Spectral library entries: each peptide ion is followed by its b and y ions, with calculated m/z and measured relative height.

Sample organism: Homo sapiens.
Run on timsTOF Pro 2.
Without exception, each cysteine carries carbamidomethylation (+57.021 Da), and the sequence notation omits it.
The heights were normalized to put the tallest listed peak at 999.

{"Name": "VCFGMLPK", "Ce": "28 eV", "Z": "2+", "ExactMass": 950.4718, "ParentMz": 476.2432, "mz_array": [244.166, 357.250, 545.312, 692.380, 852.411], "intensity_array": [450, 188, 270, 999, 663], "annotation": ["y2", "y3", "y5", "y6", "y7"]}

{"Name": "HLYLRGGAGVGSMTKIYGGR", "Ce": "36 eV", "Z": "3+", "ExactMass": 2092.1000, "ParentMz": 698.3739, "mz_array": [251.150, 289.162, 347.206, 397.730, 414.214, 452.225, 463.250, 463.254, 506.766, 535.277, 541.299, 565.309, 584.811, 584.815, 613.322, 650.335, 693.404, 700.859, 794.452, 797.442, 921.986, 925.492, 925.500, 978.528, 1012.524, 1069.546, 1081.590, 1168.622], "intensity_array": [378, 146, 877, 828, 707, 256, 305, 670, 317, 256, 621, 999, 804, 548, 378, 414, 122, 280, 134, 305, 609, 451, 134, 560, 548, 158, 134, 390], "annotation": ["b2", "y3", "y6++", "y7++", "b3", "y4", "y8++", "b9++", "y9++", "y10++", "b11++", "y5", "y11++", "b12++", "y12++", "b13++", "y6", "b14++", "y7", "b7", "y18++", "y8", "b9", "y19++", "y9", "y10", "b11", "b12"]}

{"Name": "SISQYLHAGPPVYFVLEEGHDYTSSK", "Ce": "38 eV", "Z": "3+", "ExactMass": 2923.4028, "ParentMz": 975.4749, "mz_array": [512.223, 579.277, 700.315, 707.362, 756.354, 780.896, 829.420, 830.430, 894.395, 900.457, 957.479, 1012.984, 1023.438, 1048.502, 1117.032, 1152.480, 1252.100, 1255.105, 1302.624, 1364.633, 1413.716, 1659.853], "intensity_array": [365, 650, 507, 365, 333, 460, 634, 444, 761, 174, 666, 666, 365, 159, 159, 396, 729, 714, 380, 159, 999, 396], "annotation": ["y9++", "b5", "y6", "b13++", "y13++", "b14++", "b7", "b15++", "y8", "b8", "b9", "y18++", "y9", "y19++", "y20++", "y10", "b22++", "y22++", "b23++", "y12", "b13", "b15"]}

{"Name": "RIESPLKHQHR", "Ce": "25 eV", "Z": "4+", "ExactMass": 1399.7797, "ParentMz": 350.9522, "mz_array": [270.192, 289.151, 312.178, 353.199, 399.235, 409.741, 440.236, 458.267, 486.267, 577.295, 705.390, 818.474], "intensity_array": [801, 999, 593, 125, 791, 666, 603, 125, 448, 437, 489, 219], "annotation": ["b2", "y4++", "y2", "y5++", "b3", "y6++", "y3", "y7++", "b4", "y4", "y5", "y6"]}

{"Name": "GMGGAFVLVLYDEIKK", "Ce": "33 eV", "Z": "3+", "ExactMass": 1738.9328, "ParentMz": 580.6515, "mz_array": [517.334, 521.218, 610.368, 620.286, 632.361, 795.425, 1007.577, 1120.661, 1219.730], "intensity_array": [999, 359, 609, 640, 671, 609, 156, 312, 328], "annotation": ["y4", "b6", "y10++", "b7", "y5", "y6", "y8", "y9", "y10"]}

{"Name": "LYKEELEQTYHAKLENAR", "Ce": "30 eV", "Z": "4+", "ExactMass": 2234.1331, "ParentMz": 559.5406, "mz_array": [277.155, 360.199, 365.714, 401.233, 405.250, 469.762, 489.242, 534.292, 551.294, 601.817, 602.326, 649.319, 663.335, 665.847, 730.368, 730.421, 776.419, 786.910, 801.458, 851.431, 905.461, 938.517, 1101.580, 1202.628], "intensity_array": [140, 259, 203, 356, 70, 461, 929, 154, 259, 810, 999, 300, 175, 447, 196, 419, 77, 356, 643, 182, 286, 314, 182, 189], "annotation": ["b2", "y3", "y6++", "y7++", "b3", "y8++", "y4", "b4", "y9++", "y10++", "y5", "b10++", "b5", "y11++", "y12++", "y6", "b6", "y13++", "y7", "y14++", "b7", "y8", "y9", "y10"]}

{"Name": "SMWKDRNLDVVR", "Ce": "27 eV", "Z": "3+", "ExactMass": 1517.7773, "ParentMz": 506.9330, "mz_array": [373.256, 436.259, 488.283, 493.773, 516.258, 557.820, 601.367, 650.860, 715.410, 716.380], "intensity_array": [331, 475, 158, 475, 331, 413, 255, 999, 303, 358], "annotation": ["y3", "y7++", "y4", "y8++", "b8++", "y9++", "y5", "y10++", "y6", "y11++"]}

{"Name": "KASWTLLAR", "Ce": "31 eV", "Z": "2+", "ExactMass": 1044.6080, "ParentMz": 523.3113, "mz_array": [287.171, 472.324, 573.372, 759.451, 871.504, 917.520], "intensity_array": [603, 958, 999, 416, 229, 895], "annotation": ["b3", "y4", "y5", "y6", "b8", "y8"]}

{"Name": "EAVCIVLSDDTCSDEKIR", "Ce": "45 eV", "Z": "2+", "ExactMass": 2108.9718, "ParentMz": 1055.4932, "mz_array": [288.203, 460.186, 545.341, 573.270, 660.367, 672.339, 785.423, 907.430, 1008.478, 1102.509, 1238.532, 1325.564, 1438.648, 1537.716], "intensity_array": [394, 999, 151, 409, 363, 151, 197, 303, 545, 197, 166, 454, 151, 212], "annotation": ["y2", "b4", "y4", "b5", "y5", "b6", "b7", "y7", "y8", "b10", "y10", "y11", "y12", "y13"]}

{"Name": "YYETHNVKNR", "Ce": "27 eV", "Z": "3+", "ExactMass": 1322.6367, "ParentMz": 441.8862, "mz_array": [289.162, 384.217, 417.257, 434.741, 454.201, 456.177, 499.262, 516.325, 580.794, 630.368, 767.427, 868.475, 997.517], "intensity_array": [568, 601, 760, 272, 261, 261, 568, 624, 818, 999, 624, 659, 125], "annotation": ["y2", "y6++", "y3", "y7++", "b7++", "b3", "y8++", "y4", "y9++", "y5", "y6", "y7", "y8"]}

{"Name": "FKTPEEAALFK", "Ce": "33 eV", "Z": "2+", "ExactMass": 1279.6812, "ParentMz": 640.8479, "mz_array": [276.171, 294.181, 377.218, 407.265, 478.302, 549.340, 678.382, 803.393, 807.425, 904.477, 987.515, 1005.525, 1133.620, 1134.583], "intensity_array": [999, 433, 289, 481, 120, 782, 505, 554, 289, 277, 156, 409, 409, 325], "annotation": ["b2", "y2", "b3", "y3", "y4", "y5", "y6", "b7", "y7", "y8", "b9", "y9", "y10", "b10"]}

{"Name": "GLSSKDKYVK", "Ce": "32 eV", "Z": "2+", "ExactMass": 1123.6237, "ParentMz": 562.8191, "mz_array": [409.245, 588.299, 780.461, 879.457, 954.525], "intensity_array": [480, 211, 192, 999, 211], "annotation": ["y3", "b6", "y6", "b8", "y8"]}

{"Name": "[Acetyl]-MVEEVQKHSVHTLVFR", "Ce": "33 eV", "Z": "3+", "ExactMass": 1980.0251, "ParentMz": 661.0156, "mz_array": [273.127, 322.187, 402.169, 421.256, 479.777, 531.212, 534.340, 548.307, 555.766, 612.354, 630.280, 635.388, 673.830, 676.383, 725.917, 772.446, 790.439, 854.960, 871.515, 904.494, 958.547, 1023.493, 1095.606, 1223.701, 1351.759, 1450.828], "intensity_array": [918, 756, 526, 486, 823, 635, 338, 661, 283, 526, 324, 702, 135, 324, 661, 999, 729, 594, 459, 797, 297, 621, 594, 175, 283, 135], "annotation": ["b2", "y2", "b3", "y3", "y8++", "b4", "y4", "y9++", "b9++", "y10++", "b5", "y5", "b11++", "y11++", "y12++", "y6", "y13++", "y14++", "y7", "y15++", "y8", "b8", "y9", "y10", "y11", "y12"]}